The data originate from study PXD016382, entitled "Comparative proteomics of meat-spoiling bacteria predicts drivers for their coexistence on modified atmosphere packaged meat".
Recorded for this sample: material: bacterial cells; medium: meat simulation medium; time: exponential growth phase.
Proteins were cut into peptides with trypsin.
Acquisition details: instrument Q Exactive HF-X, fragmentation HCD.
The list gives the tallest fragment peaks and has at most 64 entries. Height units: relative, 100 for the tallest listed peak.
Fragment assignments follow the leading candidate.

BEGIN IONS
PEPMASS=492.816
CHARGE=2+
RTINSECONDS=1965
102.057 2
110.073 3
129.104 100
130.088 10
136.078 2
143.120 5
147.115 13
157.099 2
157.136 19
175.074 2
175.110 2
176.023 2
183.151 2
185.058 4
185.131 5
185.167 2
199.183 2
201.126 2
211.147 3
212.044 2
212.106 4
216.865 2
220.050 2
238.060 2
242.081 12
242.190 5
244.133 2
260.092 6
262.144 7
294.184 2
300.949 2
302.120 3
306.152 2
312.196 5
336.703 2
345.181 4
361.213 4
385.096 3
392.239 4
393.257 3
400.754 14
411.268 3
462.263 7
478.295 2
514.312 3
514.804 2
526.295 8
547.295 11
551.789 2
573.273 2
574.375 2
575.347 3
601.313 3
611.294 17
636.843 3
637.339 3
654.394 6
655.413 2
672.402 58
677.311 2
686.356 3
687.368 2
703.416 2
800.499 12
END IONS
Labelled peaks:
147.115	y1
262.144	y2
361.213	y3
462.263	y4
575.347	y5
672.402	y6
336.703	y6++
800.499	y7
400.754	y7++
185.131	b2
129.104	y1-H2O
130.088	y1-NH3
244.133	y2-H2O
654.394	y6-H2O
392.239	y7-NH3++
393.257	b4-NH3
157.136	a2
294.184	internal-PLT-H2O
312.196	internal-PLT
411.268	internal-PLTV
526.295	internal-PLTVD
Interpretation: ALKPLTVDK, probability 0.99
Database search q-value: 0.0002
Measured neutral mass: 983.617 Da